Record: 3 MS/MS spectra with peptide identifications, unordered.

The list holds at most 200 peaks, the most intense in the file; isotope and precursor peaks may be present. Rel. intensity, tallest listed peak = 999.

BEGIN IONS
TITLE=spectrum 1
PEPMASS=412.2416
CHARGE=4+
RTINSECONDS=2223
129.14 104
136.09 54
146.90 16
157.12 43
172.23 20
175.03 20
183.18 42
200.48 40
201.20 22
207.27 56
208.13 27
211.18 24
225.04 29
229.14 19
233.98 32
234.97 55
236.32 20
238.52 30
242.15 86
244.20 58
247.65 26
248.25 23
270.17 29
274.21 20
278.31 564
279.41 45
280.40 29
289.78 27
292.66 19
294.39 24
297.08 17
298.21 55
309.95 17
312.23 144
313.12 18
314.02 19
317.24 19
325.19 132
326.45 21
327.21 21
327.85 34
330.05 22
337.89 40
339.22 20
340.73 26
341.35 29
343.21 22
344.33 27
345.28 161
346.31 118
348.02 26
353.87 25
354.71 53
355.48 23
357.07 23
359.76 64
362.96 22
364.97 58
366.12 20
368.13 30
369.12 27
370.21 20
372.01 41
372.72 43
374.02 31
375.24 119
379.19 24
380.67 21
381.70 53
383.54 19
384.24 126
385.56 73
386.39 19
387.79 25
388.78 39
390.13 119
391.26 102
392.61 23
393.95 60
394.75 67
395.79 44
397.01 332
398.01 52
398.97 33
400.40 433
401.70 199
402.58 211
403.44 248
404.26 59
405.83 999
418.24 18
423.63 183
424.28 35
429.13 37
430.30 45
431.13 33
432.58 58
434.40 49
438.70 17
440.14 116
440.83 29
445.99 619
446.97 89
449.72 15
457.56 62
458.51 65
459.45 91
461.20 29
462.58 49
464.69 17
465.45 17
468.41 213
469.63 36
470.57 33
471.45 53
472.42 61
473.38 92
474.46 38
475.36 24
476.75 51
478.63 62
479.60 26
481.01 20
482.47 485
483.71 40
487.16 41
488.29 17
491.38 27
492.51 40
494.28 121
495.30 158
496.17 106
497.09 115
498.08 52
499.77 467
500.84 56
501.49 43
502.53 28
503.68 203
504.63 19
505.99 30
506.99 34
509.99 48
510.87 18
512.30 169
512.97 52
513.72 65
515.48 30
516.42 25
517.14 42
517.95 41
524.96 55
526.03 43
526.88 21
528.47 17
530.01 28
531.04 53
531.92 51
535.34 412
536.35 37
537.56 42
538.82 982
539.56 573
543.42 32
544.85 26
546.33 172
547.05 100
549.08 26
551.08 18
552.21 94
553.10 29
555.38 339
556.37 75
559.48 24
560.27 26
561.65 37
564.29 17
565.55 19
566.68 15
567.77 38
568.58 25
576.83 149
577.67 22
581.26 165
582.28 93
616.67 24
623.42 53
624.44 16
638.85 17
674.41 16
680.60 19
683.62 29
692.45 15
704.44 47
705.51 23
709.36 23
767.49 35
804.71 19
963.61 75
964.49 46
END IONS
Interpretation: RISHEGSPVKPIAVR
Confidence: 99%
Peak assignments:
- a1, 129.14
- a2, 242.15
- b2, 270.17
- y5++, 278.31
- b5++, 312.23
- y3, 345.28
- b7-H2O++, 375.24
- b7++, 384.24
- b11+++, 397.01
- y8++ or y4-H2O, 440.14
- b9-H2O++, 473.38
- b9++, 482.47
- b4, 494.28
- y10++, 512.30
- b10++, 546.33
- y5, 555.38
- y5 isotope, 556.37
- y11++, 576.83
- b5, 623.42
- b5 isotope, 624.44

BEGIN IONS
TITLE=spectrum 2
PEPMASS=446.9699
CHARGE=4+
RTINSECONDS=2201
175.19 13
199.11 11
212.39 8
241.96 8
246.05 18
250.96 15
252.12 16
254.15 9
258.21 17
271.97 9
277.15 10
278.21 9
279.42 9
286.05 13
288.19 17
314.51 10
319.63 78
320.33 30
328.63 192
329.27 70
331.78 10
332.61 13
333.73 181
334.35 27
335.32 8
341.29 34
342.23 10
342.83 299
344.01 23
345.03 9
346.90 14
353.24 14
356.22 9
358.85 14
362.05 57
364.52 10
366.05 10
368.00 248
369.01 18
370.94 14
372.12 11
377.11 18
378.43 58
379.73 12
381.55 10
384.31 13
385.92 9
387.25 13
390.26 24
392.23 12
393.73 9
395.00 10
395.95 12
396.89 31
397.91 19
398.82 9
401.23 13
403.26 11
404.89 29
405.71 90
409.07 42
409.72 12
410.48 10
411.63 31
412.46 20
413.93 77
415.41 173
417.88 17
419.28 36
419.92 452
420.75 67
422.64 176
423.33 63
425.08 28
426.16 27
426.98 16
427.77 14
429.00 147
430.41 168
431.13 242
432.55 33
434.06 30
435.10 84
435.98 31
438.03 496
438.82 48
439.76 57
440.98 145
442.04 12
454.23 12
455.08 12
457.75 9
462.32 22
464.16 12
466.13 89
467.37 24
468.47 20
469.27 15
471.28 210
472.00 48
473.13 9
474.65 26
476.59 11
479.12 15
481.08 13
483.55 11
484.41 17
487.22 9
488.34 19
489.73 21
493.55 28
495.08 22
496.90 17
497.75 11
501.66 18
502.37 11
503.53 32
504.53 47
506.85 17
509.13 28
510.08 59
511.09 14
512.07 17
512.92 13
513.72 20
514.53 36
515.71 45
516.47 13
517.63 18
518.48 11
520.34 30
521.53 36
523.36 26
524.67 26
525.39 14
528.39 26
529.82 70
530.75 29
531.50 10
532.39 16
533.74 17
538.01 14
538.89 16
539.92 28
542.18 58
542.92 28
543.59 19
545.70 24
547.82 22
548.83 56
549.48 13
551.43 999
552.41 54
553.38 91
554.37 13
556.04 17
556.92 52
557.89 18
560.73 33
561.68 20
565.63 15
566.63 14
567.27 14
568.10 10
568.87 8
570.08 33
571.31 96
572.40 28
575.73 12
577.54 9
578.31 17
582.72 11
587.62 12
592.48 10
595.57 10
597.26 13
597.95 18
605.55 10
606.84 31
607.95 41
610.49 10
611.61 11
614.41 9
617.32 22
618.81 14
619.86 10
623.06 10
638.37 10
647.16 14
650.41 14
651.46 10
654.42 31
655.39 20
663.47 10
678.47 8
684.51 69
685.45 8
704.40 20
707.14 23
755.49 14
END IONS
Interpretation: TRPESIC[Carbamidomethyl]SVTPSGHEK
Confidence: 99%
Peak assignments:
- b6++, 342.83
- y10+++, 368.00
- y11+++, 405.71
- b7++, 422.64
- b8++ or b4-H2O, 466.13
- y9++, 471.28
- y10++, 551.43
- b5-H2O, 553.38
- b5-H2O isotope, 554.37
- b5, 571.31
- b5 isotope, 572.40
- b6, 684.51
- b6 isotope, 685.45

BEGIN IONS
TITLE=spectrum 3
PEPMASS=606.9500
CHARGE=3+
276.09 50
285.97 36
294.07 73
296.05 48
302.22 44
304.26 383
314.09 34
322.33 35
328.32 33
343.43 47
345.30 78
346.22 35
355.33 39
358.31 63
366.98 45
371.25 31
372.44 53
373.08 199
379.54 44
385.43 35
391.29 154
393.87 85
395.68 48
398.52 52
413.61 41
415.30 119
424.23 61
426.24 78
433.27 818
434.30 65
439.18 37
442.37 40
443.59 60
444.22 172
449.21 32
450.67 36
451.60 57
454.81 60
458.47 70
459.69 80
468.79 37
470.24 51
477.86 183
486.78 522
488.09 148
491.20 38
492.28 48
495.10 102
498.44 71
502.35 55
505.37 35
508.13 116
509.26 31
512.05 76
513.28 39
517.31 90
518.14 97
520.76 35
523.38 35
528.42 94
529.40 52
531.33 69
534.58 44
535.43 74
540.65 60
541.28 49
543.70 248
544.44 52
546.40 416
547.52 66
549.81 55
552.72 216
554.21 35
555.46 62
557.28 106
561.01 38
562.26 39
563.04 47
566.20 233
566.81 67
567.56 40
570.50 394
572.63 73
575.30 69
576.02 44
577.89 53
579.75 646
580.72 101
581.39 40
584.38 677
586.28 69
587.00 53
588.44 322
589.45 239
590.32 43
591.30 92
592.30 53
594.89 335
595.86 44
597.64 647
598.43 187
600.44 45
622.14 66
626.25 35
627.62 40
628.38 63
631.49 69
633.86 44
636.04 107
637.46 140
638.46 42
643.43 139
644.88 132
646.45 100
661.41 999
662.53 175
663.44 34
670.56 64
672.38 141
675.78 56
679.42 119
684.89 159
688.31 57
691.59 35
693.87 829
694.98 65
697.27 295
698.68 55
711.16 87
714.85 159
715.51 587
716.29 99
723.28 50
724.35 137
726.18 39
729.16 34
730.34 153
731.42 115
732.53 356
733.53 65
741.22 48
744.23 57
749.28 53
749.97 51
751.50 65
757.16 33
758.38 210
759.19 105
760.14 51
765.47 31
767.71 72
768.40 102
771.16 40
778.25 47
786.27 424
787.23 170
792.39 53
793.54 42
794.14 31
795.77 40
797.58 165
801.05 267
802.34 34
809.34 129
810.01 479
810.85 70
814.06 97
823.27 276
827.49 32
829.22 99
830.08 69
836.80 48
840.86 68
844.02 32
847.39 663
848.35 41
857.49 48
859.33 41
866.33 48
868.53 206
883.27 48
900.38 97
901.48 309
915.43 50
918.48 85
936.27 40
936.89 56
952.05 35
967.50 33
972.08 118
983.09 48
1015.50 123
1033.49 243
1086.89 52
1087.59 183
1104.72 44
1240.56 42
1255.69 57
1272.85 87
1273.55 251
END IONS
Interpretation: AEATASALADADADLEER
Confidence: 99%
Peak assignments:
- y2, 304.26
- b9++, 393.87
- y3-H2O, 415.30
- y3, 433.27
- y3 isotope, 434.30
- b5, 444.22
- b11-H2O++, 477.86
- b11++, 486.78
- y9++, 517.31
- b6, 531.33
- y4, 546.40
- y4 isotope, 547.52
- y10++, 552.72
- b13++, 579.75
- b14++, 637.46
- y12++, 644.88
- y5, 661.41
- y5 isotope, 662.53
- b15-H2O++, 684.89
- b15++, 693.87
- b8, 715.51
- y6, 732.53
- y6 isotope, 733.53
- b16++, 758.38
- b9-H2O, 768.40
- y16++, 810.01
- b17-H2O++, 814.06
- b17++, 823.27
- y7, 847.39
- y7 isotope, 848.35
- b10, 901.48
- y8, 918.48
- y9-H2O, 1015.50
- y9, 1033.49
- b12, 1087.59
- b14, 1273.55

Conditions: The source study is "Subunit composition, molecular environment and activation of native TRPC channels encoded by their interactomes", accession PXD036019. The study covers Mus musculus and Rattus norvegicus. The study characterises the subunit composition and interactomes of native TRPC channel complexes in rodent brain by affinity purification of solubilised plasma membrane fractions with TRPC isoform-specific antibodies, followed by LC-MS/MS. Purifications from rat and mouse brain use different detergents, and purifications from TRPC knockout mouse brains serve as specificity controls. Enzyme used for proteolysis: trypsin. Fragment masses are of low resolution, good to about 0.5 m/z.